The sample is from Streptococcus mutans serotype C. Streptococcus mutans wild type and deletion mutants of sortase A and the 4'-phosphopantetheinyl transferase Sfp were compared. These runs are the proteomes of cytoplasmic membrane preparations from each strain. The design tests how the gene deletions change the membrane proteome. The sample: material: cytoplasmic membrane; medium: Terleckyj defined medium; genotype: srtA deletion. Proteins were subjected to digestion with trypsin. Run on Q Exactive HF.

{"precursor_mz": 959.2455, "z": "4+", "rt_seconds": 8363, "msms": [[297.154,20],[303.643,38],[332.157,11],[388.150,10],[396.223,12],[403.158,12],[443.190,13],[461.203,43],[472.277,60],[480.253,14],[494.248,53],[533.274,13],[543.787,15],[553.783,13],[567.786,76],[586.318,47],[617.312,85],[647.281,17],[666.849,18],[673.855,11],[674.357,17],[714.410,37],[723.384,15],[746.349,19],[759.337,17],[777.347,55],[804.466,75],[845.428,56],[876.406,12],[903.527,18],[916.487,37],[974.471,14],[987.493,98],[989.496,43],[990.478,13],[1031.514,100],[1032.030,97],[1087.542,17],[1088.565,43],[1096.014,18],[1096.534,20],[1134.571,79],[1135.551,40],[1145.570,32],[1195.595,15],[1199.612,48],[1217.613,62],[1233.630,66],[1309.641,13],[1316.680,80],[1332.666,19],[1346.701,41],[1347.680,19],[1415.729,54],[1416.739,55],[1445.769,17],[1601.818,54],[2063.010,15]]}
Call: IVPAQVHEDPLFVVVEPFSEWVVETAAMKNPDLK
Chance of being right: 90%
Alternative assignments: none found
Modified residues: none | Chemical formula: C178H273N41O51S | Error: -5.8 ppm | Intensity explained: 53% | Backbone bonds with an ion: 16 of 33 | Measured neutral mass: 3832.953 Da
Annotation:
  297.154 internal-PAQ
  332.157 internal-PFS
  396.223 internal-VPAQ
  403.158 internal-SEW
  461.203 internal-EPFS
  472.277 y4
  543.787 b10^2
  586.318 y5
  647.281 internal-PFSEW
  673.855 b12^2
  674.357 b12^2 iso1
  714.410 y6
  723.384 b13^2
  746.349 internal-PFSEWV
  916.487 y8
  974.471 y17-17^2
  987.493 y26^3
  989.496 b9
  1031.514 y18^2
  1088.565 y10
  1145.570 y20^2
  1199.612 y11-18
  1217.613 y11
  1309.641 y23-17^2
  1316.680 y12
  1346.701 b12
  1415.729 y13
  1416.739 y13 iso1
  1445.769 b13
  1601.818 y14